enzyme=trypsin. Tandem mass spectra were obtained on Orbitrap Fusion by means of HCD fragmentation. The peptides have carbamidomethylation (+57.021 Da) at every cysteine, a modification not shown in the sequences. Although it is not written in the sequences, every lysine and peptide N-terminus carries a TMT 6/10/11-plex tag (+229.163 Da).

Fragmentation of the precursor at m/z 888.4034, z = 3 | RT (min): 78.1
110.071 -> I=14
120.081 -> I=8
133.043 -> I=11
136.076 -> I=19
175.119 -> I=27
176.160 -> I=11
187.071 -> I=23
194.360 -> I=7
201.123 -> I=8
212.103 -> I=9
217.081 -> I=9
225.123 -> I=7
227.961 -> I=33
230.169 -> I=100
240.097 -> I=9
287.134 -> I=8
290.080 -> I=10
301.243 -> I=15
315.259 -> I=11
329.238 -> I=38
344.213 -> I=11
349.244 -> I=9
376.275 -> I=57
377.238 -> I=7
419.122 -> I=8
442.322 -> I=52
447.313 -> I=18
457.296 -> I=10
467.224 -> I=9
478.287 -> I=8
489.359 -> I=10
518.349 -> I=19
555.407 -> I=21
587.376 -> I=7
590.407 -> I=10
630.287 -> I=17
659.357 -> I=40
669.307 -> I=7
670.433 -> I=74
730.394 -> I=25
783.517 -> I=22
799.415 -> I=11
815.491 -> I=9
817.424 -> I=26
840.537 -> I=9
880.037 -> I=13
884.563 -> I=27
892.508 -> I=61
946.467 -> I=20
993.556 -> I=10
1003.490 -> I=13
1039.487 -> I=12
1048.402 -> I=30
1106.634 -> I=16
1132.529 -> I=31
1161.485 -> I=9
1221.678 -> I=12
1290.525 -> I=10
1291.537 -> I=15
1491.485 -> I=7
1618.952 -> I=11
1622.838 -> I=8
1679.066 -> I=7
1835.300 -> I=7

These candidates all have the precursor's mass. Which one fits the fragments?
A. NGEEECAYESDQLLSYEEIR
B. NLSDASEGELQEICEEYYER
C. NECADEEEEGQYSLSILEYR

Answer: B
The b and y ion matches total 2 for A, 14 for B and 3 for C.

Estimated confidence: 99%
Labelled peaks:
133.043  C(cam) immonium
136.076  Y immonium
175.119  y1
230.169  whole tag
287.134  y2-NH3
344.213  b1
419.122  internal CEE
457.296  b2
467.224  y3
630.287  y4
659.357  b4
730.394  b5
799.415  b6-H2O
817.424  b6
946.467  b7
1003.490  b8
1048.402  y7
1132.529  b9
1161.485  y8
1290.525  y9
1291.537  y9 isotope